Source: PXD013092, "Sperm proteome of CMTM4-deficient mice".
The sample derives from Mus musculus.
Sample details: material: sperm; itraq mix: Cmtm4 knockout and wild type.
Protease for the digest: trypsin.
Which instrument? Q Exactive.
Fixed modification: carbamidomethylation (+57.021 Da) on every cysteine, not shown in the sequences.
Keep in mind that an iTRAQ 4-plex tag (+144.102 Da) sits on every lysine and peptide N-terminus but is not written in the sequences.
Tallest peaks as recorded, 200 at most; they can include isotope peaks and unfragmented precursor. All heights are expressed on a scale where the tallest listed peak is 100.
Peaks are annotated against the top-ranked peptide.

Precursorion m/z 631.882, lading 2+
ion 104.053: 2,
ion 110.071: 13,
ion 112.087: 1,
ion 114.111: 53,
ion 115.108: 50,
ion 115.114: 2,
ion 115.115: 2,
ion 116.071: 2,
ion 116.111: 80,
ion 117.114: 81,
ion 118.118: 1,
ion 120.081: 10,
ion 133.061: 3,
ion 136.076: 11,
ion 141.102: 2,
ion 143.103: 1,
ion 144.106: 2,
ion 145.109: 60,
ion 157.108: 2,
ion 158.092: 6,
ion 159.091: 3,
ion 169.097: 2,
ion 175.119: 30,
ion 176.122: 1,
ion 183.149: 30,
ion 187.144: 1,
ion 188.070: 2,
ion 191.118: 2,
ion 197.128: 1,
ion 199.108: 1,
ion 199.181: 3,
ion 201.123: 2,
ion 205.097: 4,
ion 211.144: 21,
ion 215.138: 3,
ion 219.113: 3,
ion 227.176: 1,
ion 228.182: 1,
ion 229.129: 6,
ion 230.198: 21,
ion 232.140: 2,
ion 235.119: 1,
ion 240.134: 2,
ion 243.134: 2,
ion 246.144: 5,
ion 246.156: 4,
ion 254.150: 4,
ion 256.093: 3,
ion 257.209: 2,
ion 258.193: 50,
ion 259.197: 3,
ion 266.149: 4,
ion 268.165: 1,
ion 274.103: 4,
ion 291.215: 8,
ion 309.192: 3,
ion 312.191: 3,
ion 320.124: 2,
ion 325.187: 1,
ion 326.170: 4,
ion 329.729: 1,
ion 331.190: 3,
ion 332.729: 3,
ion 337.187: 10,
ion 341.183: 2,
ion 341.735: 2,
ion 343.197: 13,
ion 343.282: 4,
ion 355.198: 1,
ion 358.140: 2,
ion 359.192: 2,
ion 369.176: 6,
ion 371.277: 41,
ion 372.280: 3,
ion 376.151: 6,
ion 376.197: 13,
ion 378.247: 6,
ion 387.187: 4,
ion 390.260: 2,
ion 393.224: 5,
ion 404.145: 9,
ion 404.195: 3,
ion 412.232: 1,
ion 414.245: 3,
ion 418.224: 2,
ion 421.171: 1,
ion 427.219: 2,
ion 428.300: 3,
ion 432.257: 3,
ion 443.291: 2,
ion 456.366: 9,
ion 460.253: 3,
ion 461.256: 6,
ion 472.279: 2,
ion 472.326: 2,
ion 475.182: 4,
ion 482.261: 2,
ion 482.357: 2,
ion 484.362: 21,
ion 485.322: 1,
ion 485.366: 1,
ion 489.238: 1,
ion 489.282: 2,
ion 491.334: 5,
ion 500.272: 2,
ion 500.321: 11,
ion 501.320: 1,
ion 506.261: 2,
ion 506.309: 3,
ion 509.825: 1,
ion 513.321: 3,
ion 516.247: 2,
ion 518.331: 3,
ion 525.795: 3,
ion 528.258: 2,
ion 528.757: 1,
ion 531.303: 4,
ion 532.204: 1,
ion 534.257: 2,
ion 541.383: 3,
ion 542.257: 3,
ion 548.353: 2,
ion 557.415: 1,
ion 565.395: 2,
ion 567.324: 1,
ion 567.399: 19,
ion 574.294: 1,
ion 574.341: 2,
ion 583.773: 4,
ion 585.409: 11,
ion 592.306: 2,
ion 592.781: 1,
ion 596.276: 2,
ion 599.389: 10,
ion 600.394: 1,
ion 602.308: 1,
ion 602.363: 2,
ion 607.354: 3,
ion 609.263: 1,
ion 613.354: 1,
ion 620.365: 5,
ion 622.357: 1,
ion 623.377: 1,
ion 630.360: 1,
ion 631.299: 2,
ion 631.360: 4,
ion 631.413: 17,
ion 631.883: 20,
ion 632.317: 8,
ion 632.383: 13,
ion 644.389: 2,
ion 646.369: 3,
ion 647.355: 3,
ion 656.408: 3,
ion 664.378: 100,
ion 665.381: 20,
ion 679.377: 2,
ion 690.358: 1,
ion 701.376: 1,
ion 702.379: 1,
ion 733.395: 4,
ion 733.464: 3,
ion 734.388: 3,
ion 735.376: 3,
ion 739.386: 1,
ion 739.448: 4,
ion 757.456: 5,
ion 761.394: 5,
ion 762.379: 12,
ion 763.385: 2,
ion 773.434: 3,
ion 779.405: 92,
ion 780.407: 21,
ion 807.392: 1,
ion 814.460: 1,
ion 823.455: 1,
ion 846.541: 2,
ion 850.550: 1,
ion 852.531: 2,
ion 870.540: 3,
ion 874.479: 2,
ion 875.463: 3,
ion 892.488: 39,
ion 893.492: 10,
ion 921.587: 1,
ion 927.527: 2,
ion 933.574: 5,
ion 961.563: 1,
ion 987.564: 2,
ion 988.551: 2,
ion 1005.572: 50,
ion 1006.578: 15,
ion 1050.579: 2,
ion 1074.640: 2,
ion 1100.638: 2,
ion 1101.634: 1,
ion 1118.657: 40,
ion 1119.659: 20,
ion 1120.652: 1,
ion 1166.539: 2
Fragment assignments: y6 (664.38) | y7 (779.41) | tag reporter (117.11) | tag reporter (116.11) | whole tag (145.11) | tag reporter (114.11) | tag reporter (115.11) | b1 (258.19) | y9 (1005.57) | b2 (371.28) | y8 (892.49) | y1 (175.12) | b3 (484.36) | a1 (230.20) | y7 iso1 (780.41) | p^2 (631.88) | y6 iso1 (665.38) | y9 iso1 (1006.58) | y3-17 (376.20) | p^2 iso1 (632.38) | y7-17 (762.38) | b4 (599.39) | y8 iso1 (893.49) | F immonium (120.08) | a3 (456.37) | y2-17 (229.13) | y1-17 (158.09) | y3 (393.22) | y7-18 (761.39) | b6 (757.46) | int. N(+0.98)GT (274.10) | y2 (246.16) | int. IN(+0.98)GT (387.19) | a2 (343.28) | b6-18 (739.45) | y4 (506.31) | y6-18 (646.37) | int. FA (219.11) | y5 (607.35) | int. LI-28 (199.18) | y6-17 (647.36) | int. TI (215.14) | b1 iso1 (259.20) | int. N(+0.98)GT-18 (256.09) | b5 (656.41) | b2 iso1 (372.28) | y8-17 (875.46) | b7 (870.54) | y8-18 (874.48) | y7-17 iso1 (763.39) | y1-18 (157.11) | y9-18 (987.56) | tag reporter (115.12) | y9-17 (988.55) | tag reporter (115.11) | y4-17 (489.28) | int. FA-28 (191.12) | b7-18 (852.53) | y1 iso1 (176.12) | b4 iso1 (600.39) | tag reporter iso1 (118.12) | R-17 immonium (112.09) | int. LI (227.18) | int. TI-18 (197.13) | b3 iso1 (485.37) | int. TI-28 (187.14)
Ranking: {"ILIN(+0.98)GTIFAR": "secure"}
Calculated mass: 1261.7516 Da; Share of listed intensity explained: 67%; Bond coverage: 9 of 9; Protein: Probable cation-transporting ATPase 13A4 (Atp13a4, Q5XF90); Protein positions: 815-824; Stretches of unproven order: none